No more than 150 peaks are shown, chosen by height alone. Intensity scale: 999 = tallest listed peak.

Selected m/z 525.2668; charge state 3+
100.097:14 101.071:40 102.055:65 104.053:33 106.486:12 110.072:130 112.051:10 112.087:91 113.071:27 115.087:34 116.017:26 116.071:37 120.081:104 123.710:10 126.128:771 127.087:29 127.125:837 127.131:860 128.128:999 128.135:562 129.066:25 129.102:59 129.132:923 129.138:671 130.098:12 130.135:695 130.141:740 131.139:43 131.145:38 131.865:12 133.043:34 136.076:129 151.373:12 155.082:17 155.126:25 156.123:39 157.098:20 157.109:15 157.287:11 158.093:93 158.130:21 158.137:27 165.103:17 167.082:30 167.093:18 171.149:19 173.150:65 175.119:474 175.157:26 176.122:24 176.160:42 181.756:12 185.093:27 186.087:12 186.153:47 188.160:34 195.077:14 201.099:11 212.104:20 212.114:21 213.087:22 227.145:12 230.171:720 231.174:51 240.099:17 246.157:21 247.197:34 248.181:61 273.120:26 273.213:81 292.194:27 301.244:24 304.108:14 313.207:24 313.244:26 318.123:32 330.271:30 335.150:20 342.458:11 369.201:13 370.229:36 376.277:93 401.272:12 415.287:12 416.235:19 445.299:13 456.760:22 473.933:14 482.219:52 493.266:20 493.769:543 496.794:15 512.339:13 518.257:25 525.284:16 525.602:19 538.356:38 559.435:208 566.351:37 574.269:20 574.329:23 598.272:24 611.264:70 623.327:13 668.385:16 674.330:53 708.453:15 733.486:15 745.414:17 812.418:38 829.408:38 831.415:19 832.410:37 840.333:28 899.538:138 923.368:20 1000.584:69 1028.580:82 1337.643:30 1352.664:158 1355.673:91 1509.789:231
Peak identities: y1 +R 175.119; y2 +C(cam) 335.150; y3 +F 482.219; y4 +E 611.264; y7 +GGD 840.333; y1-H2O 157.109; y1-NH3 158.093; y2-NH3 318.123; y8-CH4SO 923.368; b5-CH4SO 899.538; b6-CH4SO 1028.580; a1 559.435; Imm-E 102.055; Imm-M 104.053; Imm-R-NH3 112.087; Imm-F 120.081; Imm-C(cam) 133.043; tag ion 230.171; reporter 126.128; reporter 127.125; reporter 127.131; reporter 128.128; reporter 128.135; reporter 129.132; reporter 129.138; reporter 130.135; reporter 130.141; reporter 131.139; reporter 131.145; y1 isotope 176.122; tag ion isotope 231.174
Top candidate: (tmt)-K(tmt)M(ox)GGDEFC(cam)R 0.99
Elemental formula: C60[13C]8H110N16[15N]2O20S2
Mass error: -0.5 ppm
Matched intensity: 73%
From protein: Atlastin-2 (ATL2, Q8NHH9)
Protein positions: 434-442
Protein's organism: Homo sapiens
Observed mass: 1572.779 Da
Residues the ladder does not order: K1-M2, G3-D5

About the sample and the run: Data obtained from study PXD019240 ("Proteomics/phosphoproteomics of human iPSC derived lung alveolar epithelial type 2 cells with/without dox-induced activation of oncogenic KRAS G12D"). The sample comes from Homo sapiens. The sample: strain: iPSC line with NKX2-1 GFP and SFTPC tdTomato reporters; material: iPSC-derived alveolar epithelial type 2 cells; genotype: doxycycline-inducible KRAS G12D in AAVS1; extract: whole proteome; tmt mix: doxycycline vs vehicle. Peptides were produced with trypsin as the protease. The instrument was Q Exactive HF-X. Fragment peaks have been charge-reduced to 1+ wherever their charge could be determined.